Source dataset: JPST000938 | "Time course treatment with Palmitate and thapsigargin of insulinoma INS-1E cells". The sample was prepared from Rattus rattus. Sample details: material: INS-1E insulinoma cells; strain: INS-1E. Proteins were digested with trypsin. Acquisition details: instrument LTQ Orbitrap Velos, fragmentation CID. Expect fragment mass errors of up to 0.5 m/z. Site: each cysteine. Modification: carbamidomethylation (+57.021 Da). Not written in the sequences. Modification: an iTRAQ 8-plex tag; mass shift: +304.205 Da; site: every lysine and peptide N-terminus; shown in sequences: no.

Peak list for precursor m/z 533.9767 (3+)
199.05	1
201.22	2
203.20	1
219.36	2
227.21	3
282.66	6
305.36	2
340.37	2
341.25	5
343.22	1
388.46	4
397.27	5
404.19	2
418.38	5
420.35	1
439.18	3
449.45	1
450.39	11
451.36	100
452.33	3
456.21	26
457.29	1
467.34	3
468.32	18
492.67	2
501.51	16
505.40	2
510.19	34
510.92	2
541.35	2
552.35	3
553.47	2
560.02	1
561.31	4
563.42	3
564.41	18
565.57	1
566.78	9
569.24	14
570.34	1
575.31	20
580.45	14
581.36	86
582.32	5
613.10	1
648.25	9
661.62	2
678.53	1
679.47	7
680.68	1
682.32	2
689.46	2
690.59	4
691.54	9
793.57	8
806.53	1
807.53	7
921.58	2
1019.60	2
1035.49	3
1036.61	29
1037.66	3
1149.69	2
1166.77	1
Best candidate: YLPENDLK (confidence 99%)
Mods: only the fixed ones
Mass error: -2.9 ppm
Protein: Serine/threonine-protein phosphatase 6 catalytic subunit (Ppp6c, Q64620)
Location: 18-25
Fragment annotation:
| m/z | ion |
|---|---|
| 451.36 | y1+ |
| 564.41 | y2+ |
| 282.66 | y2++ |
| 679.47 | y3+ |
| 793.57 | y4+ |
| 397.27 | y4++ |
| 1019.60 | y6+ |
| 510.19 | y6++ |
| 468.32 | b1+ |
| 581.36 | b2+ |
| 807.53 | b4+ |
| 921.58 | b5+ |
| 1036.61 | b6+ |
| 1149.69 | b7+ |
| 575.31 | b7++ |
| 388.46 | y4-H2O++ |
| 501.51 | y6-H2O++ |
| 563.42 | b2-H2O+ |
| 565.57 | y2+ iso1 |
| 582.32 | b2+ iso1 |
| 1037.66 | b6+ iso1 |